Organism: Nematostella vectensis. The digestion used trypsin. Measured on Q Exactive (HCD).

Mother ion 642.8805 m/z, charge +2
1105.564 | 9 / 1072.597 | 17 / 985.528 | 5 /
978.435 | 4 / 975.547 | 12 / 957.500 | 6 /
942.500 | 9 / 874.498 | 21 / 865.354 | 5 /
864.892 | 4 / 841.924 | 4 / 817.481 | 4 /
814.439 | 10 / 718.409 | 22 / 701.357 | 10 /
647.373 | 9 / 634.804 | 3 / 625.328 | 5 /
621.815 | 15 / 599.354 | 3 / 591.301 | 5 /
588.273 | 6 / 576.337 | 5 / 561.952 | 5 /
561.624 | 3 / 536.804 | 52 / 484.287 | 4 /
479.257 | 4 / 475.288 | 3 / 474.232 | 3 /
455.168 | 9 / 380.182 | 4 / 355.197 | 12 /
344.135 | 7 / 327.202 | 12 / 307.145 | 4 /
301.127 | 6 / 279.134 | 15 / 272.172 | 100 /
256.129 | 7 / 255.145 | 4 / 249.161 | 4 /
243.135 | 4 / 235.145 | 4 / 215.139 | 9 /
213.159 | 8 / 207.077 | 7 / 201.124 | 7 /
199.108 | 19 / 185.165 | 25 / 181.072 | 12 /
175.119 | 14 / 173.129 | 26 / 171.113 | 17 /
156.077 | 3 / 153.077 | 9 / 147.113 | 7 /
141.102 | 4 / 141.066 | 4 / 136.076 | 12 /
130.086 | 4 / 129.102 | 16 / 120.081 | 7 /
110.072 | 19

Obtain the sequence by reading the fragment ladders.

Precursor m/z 642.8805, charge 2+, neutral mass 1283.746 Da.

y-ion series, C-terminus onward, starting at 19.018 (water plus a proton):
y1 147.113: +128.095 = K
y(n) 475.288: +328.175 = a gap that this step does not resolve
y(n) 576.337: +101.049 = T
y(n) 647.373: +71.036 = A
y(n) 718.409: +71.036 = A
y(n) 817.481: +99.072 = V
y(n) 874.498: +57.017 = G
y(n) 975.547: +101.049 = T
y(n) 1072.597: +97.050 = P
End of the y ladder to MH+: 212.16 = perhaps L/I + V (order unknown)

So far the sequence reads [212.16]PTGVAAT[328.175]K, with masses in place of the unread parts.

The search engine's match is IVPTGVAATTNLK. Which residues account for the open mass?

IV accounts for the 212.16 gap (calc. 212.152).
TNL accounts for the 328.175 gap (calc. 328.175).
Peptide mass: 1283.745 Da (calculated).

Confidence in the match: near certain
Labelled peaks: 129.10 -> y1-18 | 130.09 -> y1-17 | 147.11 -> y1 | 185.17 -> a2 | 213.16 -> b2 | 256.13 -> internal PTG | 355.20 -> internal VPTG | 475.29 -> y4 | 536.80 -> y11^2 | 576.34 -> y5 | 647.37 -> y6 | 718.41 -> y7 | 817.48 -> y8 | 874.50 -> y9 | 975.55 -> y10 | 1072.60 -> y11